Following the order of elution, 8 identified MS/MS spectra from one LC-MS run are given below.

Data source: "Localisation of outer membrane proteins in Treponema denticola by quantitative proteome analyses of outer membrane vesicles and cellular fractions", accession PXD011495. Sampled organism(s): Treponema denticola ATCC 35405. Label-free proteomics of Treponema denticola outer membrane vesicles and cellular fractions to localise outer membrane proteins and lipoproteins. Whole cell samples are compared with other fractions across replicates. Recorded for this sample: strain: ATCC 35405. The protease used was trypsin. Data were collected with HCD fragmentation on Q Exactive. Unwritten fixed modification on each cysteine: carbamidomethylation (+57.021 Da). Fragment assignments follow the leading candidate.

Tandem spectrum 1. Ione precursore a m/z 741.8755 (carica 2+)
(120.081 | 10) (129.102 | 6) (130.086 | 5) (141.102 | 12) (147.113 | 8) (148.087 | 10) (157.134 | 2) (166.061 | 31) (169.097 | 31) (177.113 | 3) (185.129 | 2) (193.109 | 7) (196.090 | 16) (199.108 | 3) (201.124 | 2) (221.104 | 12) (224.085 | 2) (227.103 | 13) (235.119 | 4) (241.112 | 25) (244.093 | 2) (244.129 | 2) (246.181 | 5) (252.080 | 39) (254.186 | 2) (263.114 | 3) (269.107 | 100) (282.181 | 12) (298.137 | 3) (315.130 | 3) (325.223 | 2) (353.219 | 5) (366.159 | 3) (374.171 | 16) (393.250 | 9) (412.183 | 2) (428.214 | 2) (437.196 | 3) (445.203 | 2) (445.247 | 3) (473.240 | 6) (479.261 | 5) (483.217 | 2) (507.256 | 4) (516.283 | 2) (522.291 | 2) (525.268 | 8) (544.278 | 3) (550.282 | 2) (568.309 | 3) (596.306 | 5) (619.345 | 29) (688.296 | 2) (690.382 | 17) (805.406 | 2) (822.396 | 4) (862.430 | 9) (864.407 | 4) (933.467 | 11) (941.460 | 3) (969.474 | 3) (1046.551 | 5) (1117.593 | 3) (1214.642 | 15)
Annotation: 147.113: y1 +K; 246.181: y2 +V; 393.250: y3 +F; 522.291: y4 +E; 619.345: y5 +P; 690.382: y6 +A; 805.406: y7 +D; 862.430: y8 +G; 933.467: y9 +A; 1046.551: y10 +I; 1117.593: y11 +A; 1214.642: y12 +P; 269.107: b2 +MH; 366.159: b3 +P; 437.196: b4 +A; 550.282: b5 +I; 864.407: b9; 129.102: y1-H2O; 130.086: y1-NH3; 241.112: a2; 141.102: int(PA-CO); 157.134: int(AI-CO); 169.097: int(PA); 185.129: int(AI); 199.108: int(PE-CO); 227.103: int(PE); 235.119: int(HP); 244.093: int(AGD); 282.181: int(PAI); 298.137: int(APE); 315.130: int(AGDA); 353.219: int(PAIA); 374.171: int(PEF); 473.240: int(PEFV); 525.268: int(PAIAGD); 120.081: Imm-F
What it could be:
- MHPAIAGDAPEFVK - 99%
Theoretical neutral mass: 1481.7337 Da; Protein match: Pyruvate ferredoxin/flavodoxin oxidoreductase family protein (TDE_0665, Q73PY0)

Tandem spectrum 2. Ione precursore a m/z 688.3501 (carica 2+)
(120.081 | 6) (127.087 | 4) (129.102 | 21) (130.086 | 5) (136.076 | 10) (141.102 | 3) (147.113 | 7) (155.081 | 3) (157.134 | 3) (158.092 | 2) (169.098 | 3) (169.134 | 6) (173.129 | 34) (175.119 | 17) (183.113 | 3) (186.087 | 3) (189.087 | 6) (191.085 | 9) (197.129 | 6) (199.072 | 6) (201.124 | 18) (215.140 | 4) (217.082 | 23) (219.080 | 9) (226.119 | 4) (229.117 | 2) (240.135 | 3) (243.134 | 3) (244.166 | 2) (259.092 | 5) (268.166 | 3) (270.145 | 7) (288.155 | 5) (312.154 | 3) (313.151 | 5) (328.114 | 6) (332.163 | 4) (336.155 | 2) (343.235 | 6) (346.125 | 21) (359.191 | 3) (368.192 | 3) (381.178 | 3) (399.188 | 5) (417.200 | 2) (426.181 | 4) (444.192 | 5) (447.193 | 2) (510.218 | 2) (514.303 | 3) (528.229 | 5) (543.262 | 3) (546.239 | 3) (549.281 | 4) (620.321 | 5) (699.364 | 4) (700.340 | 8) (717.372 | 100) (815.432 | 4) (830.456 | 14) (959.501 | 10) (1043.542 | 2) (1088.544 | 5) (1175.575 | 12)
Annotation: 175.119: y1 +R; 549.281: y5; 620.321: y6 +A; 717.372: y7 +P; 359.191: y7^2; 830.456: y8 +I; 959.501: y9 +E; 1088.544: y10 +E; 1175.575: y11 +S; 201.124: b2 +SL; 288.155: b3 +S; 417.200: b4 +E; 546.239: b5 +E; 158.092: y1-NH3; 699.364: y7-H2O; 700.340: y7-NH3; 183.113: b2-H2O; 270.145: b3-H2O; 399.188: b4-H2O; 528.229: b5-H2O; 173.129: a2; 141.102: int(PA-CO); 169.098: int(PA); 189.087: int(SE-CO); 191.085: int(SM-CO); 199.072: int(SE-H2O); 215.140: int(EI-CO); 217.082: int(SE); 219.080: int(SM); 226.119: int(PAG); 243.134: int(EI); 259.092: int(EE); 313.151: int(PAGS); 328.114: int(SEE-H2O); 346.125: int(SEE); 444.192: int(PAGSM); 543.262: int(PAGSMV)
What it could be:
- SLSEEIPAGSMVR - 99%
Theoretical neutral mass: 1374.6813 Da; Protein match: Membrane protein, putative (TDE_1505, Q73MK3)

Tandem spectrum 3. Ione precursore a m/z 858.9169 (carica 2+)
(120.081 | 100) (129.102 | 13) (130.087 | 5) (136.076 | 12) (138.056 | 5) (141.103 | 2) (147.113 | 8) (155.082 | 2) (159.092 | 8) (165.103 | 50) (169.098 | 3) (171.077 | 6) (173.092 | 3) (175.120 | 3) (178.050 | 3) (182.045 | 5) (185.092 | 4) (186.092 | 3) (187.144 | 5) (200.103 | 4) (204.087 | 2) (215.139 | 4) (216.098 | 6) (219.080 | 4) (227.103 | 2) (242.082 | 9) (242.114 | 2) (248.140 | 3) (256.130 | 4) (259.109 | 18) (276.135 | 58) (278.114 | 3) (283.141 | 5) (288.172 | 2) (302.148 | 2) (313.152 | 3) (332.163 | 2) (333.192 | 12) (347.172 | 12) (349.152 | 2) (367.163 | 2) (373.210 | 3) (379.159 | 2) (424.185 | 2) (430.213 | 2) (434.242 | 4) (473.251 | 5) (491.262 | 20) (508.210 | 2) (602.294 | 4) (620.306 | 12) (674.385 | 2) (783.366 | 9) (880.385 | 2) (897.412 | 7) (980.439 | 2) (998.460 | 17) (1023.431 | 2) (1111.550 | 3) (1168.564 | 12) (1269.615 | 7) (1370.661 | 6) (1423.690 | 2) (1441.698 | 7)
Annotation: 147.113: y1 +K; 333.192: y2 +W; 434.242: y3 +T; 491.262: y4 +G; 620.306: y5 +E; 783.366: y6 +Y; 897.412: y7 +N; 998.460: y8 +T; 1111.550: y9 +I; 1168.564: y10 +G; 1269.615: y11 +T; 1370.661: y12 +T; 1441.698: y13 +A; 276.135: b2 +FQ; 347.172: b3 +A; 129.102: y1-H2O; 130.087: y1-NH3; 473.251: y4-H2O; 602.294: y5-H2O; 880.385: y7-NH3; 1423.690: y13-H2O; 259.109: b2-NH3; 430.213: b4-H2O; 248.140: a2; 155.082: int(AT-H2O); 173.092: int(AT); 187.144: int(IT-CO); 200.103: int(QA); 215.139: int(IT); 216.098: int(TN); 278.114: int(NY); 373.210: int(TTGI); 379.159: int(TNY); 120.081: Imm-F; 136.076: Imm-Y; 159.092: Imm-W
What it could be:
- FQATTGITNYEGTWK - 99%
Theoretical neutral mass: 1715.8155 Da; Protein match: DUF306 domain-containing protein (TDE_0649, Q73PZ5)

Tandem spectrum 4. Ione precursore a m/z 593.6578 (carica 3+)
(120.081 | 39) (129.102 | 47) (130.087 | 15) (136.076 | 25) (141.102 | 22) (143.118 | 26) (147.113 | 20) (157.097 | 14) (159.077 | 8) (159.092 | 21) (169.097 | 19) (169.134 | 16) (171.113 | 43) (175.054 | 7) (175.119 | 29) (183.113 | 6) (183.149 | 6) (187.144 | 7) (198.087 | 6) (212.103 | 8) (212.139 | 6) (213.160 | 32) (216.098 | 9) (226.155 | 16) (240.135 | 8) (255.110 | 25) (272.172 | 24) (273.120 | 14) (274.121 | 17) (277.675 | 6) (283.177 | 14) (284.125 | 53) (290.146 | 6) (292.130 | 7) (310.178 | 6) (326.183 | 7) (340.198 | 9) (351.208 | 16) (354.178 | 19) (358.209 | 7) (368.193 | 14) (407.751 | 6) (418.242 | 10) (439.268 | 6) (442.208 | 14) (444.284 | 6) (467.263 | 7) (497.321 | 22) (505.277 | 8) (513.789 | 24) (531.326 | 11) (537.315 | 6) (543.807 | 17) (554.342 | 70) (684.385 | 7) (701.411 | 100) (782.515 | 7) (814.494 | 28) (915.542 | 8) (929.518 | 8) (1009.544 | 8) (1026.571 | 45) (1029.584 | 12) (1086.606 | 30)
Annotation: 175.119: y1 +R; 290.146: y2 +D; 418.242: y3 +K; 531.326: y4 +I; 929.518: y8; 1026.571: y9 +P; 513.789: y9^2; 171.113: b2 +VA; 273.120: y2-NH3; 1009.544: y9-NH3; 505.277: y9-NH3^2; 143.118: a2; 284.125: int(PAD); 159.092: Imm-W
What it could be:
- VALPADWPNNGLIKDR - 90%
Theoretical neutral mass: 1777.9475 Da; Protein match: Peroxiredoxin (TDE_0011, Q73RS4)

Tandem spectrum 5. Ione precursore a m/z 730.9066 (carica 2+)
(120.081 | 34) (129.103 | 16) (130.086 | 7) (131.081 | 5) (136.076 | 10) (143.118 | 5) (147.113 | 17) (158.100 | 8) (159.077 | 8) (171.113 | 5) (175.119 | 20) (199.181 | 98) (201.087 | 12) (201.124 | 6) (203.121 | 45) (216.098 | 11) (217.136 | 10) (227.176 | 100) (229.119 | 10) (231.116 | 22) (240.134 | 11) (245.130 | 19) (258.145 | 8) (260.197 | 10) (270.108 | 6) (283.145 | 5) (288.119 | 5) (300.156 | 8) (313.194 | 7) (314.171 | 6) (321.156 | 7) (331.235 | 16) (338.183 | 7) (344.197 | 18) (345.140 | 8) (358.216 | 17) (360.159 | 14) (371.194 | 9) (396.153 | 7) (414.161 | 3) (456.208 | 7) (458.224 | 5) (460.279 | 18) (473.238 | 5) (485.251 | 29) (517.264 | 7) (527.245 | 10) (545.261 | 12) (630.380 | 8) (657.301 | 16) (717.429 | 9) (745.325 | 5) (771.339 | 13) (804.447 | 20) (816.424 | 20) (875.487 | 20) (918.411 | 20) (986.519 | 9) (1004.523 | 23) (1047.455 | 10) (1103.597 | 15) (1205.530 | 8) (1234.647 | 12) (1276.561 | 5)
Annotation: 147.113: y1 +K; 260.197: y2 +I; 331.235: y3 +A; 460.279: y4 +E; 630.380: y6 +GI; 804.447: y8 +SS; 875.487: y9 +A; 1004.523: y10 +E; 1103.597: y11 +V; 1234.647: y12 +M; 227.176: b2 +LI; 358.216: b3 +M; 129.103: y1-H2O; 130.086: y1-NH3; 986.519: y10-H2O; 199.181: a2; 131.081: int(AS-CO); 143.118: int(GI-CO); 159.077: int(AS); 171.113: int(GI); 201.087: int(EA); 201.124: int(VE-CO); 203.121: int(MV-CO); 217.136: int(IM-CO); 229.119: int(VE); 231.116: int(MV); 240.134: int(SGI-H2O); 245.130: int(IM); 258.145: int(SGI); 270.108: int(EAS-H2O); 288.119: int(EAS); 300.156: int(VEA); 314.171: int(IEA); 360.159: int(MVE); 371.194: int(GIEA)
What it could be:
- LIMVEASSGIEAIK - 99%
Theoretical neutral mass: 1459.7956 Da; Protein match: ABC transporter, substrate-binding protein, putative (TDE_2226, Q73KJ2)
Likely also present: TNEKPFVVASAEFNGDFYR (3+, m/z 731.02): 175.119: y1; 216.098: b2; 338.183: y2; 345.140: b3; 473.238: b4; 485.251: y3; 657.301: y5; 771.339: y6; 816.424: b7; 918.411: y7; 1047.455: y8; 1205.530: y10; 1276.561: y11

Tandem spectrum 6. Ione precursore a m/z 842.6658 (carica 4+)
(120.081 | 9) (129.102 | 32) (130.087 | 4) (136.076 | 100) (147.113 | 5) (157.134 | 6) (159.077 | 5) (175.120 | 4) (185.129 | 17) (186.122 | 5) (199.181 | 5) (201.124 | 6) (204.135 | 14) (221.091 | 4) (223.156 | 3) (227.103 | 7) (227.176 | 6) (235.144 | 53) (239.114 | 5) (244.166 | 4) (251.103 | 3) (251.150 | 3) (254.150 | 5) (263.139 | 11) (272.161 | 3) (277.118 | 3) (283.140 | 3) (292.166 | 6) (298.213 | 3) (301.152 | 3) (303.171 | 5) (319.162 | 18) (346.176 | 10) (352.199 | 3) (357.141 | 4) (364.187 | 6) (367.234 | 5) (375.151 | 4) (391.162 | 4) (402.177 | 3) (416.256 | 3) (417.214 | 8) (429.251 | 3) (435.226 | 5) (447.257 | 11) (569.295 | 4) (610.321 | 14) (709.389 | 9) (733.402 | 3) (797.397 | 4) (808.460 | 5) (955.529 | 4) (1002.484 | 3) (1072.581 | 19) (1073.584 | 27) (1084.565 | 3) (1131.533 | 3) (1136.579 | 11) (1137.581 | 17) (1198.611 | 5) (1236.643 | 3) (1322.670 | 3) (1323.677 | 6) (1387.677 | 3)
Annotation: 147.113: y1 +K; 204.135: y2 +G; 319.162: y3 +D; 447.257: y4 +K; 610.321: y5 +Y; 709.389: y6 +V; 808.460: y7 +V; 955.529: y8 +F; 1084.565: y9 +E; 1198.611: y10 +N; 263.139: b2 +VY; 129.102: y1-H2O; 130.087: y1-NH3; 186.122: y2-H2O; 301.152: y3-H2O; 235.144: a2; 292.166: a3; 159.077: int(GT); 201.124: int(VT); 221.091: int(YG); 223.156: int(HI-CO); 239.114: int(TH); 251.150: int(HI); 277.118: int(EF); 352.199: int(THI); 375.151: int(GTTD); 391.162: int(NEF); 402.177: int(YTH); 120.081: Imm-F; 136.076: Imm-Y
What it could be:
- VYGTTDLYTHIEFVTEDGKNEFVVYKDGK - 85%
Theoretical neutral mass: 3366.6296 Da; Protein match: Hemin-binding protein B (hbpB, Q73L11)

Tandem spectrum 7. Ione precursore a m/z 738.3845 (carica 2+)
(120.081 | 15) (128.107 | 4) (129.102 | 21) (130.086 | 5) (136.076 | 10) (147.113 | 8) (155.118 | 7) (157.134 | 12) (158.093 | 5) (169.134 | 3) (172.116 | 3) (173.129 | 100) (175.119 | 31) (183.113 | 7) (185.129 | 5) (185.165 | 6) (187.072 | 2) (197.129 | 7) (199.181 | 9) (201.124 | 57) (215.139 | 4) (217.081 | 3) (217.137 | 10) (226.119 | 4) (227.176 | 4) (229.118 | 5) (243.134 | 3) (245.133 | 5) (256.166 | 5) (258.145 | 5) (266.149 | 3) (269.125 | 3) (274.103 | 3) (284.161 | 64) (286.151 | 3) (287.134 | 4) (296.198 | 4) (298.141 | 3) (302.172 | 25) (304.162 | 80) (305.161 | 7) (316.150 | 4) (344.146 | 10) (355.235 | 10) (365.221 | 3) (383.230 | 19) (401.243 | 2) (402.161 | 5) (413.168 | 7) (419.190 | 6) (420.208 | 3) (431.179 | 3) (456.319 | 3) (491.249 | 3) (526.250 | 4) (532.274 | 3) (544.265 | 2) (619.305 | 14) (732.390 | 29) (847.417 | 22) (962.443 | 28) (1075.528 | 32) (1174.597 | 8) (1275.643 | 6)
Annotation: 175.119: y1 +R; 304.162: y2 +E; 419.190: y3 +D; 532.274: y4 +I; 619.305: y5 +S; 732.390: y6 +L; 847.417: y7 +D; 962.443: y8 +D; 1075.528: y9 +I; 1174.597: y10 +V; 1275.643: y11 +T; 201.124: b2 +SL; 302.172: b3 +T; 401.243: b4 +V; 158.093: y1-NH3; 286.151: y2-H2O; 287.134: y2-NH3; 402.161: y3-NH3; 183.113: b2-H2O; 284.161: b3-H2O; 383.230: b4-H2O; 173.129: a2; 197.129: int(LT-H2O); 215.139: int(LT); 229.118: int(ID); 298.141: int(DLS-H2O); 316.150: int(DLS); 344.146: int(IDD); 431.179: int(DDLS)
What it could be:
- SLTVIDDLSIDER - 99%
Theoretical neutral mass: 1474.7515 Da; Protein match: Protein PyrBI (pyrBI, Q04595)

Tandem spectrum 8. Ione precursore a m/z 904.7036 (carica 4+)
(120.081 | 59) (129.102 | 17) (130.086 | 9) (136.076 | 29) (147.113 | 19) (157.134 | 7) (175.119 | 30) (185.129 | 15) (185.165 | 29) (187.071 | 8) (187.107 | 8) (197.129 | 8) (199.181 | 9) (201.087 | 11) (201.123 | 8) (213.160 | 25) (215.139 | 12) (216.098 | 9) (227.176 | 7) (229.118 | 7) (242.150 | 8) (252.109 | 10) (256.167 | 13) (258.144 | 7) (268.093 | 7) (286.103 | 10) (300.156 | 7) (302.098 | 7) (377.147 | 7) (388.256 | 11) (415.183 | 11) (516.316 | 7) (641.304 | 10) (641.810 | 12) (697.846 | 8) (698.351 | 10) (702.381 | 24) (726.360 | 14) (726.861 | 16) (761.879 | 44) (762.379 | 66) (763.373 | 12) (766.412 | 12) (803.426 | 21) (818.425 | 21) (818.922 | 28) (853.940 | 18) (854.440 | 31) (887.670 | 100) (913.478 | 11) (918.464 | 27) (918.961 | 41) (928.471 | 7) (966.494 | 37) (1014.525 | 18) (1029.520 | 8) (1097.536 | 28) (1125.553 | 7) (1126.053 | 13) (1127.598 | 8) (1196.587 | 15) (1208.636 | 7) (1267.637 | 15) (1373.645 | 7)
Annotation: 175.119: y1 +R; 516.316: y4 +IVE; 702.381: y6 +GE; 803.426: y7 +T; 966.494: y8 +Y; 1097.536: y9 +M; 1196.587: y10 +V; 1267.637: y11 +A; 252.109: b2 +HN; 928.471: b8; 1029.520: b9 +T; 641.304: b11^2 +HD; 697.846: b12^2 +L; 726.360: b13^2 +G; 761.879: b14^2 +A; 818.425: b15^2 +I; 853.940: b16^2 +A; 918.464: b17^2 +E; 1125.553: b21^2; 242.150: int(LGA); 256.167: int(AIA); 300.156: int(LAD); 302.098: int(ADD); 415.183: int(LADD); 120.081: Imm-F; 136.076: Imm-Y; 641.810: b11^2+i; 698.351: b12^2+i; 726.861: b13^2+i; 762.379: b14^2+i; 818.922: b15^2+i; 854.440: b16^2+i; 918.961: b17^2+i; 1126.053: b21^2+i
What it could be:
- HNTAIMFITHDLGAIAELADDVAVMYTGEIVER - 99%
Theoretical neutral mass: 3614.7749 Da; Protein match: Oligopeptide/dipeptide ABC transporter, ATP-binding protein (TDE_1068, F7IU52)